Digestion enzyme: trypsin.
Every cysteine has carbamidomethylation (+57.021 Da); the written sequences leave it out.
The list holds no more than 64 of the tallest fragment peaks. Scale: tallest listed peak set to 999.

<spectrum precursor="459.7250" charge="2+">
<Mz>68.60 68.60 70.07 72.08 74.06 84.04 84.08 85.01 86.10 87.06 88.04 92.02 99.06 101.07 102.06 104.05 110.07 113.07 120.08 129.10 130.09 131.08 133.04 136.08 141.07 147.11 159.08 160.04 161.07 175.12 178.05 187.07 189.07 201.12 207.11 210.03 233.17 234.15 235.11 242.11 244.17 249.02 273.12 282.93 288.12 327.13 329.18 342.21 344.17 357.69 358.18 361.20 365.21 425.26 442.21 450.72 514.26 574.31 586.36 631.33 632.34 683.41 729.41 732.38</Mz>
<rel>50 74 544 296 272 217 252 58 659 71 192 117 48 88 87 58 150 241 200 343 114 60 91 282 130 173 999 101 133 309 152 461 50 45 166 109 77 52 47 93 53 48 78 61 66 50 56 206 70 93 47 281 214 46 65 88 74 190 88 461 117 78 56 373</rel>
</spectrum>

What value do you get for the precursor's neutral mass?
917.435 Da, from (m/z − 1.00728) × 2.

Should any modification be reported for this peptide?
None to report.

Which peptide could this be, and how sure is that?
DATGNVWR, very high, 99%

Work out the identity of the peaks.
m/z 72.08: imm. V
m/z 74.06: imm. T
m/z 87.06: imm. N
m/z 88.04: a1
m/z 159.08: a2
m/z 175.12: y1
m/z 187.07: b2
m/z 273.12: internal TGN
m/z 288.12: b3
m/z 327.13: b4-H2O
m/z 344.17: y2-NH3
m/z 357.69: y6-H2O²⁺
m/z 358.18: y6-NH3²⁺
m/z 361.20: y2
m/z 450.72: precursor-H2O²⁺
m/z 574.31: y4
m/z 631.33: y5
m/z 732.38: y6

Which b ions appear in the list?
b2 and b3.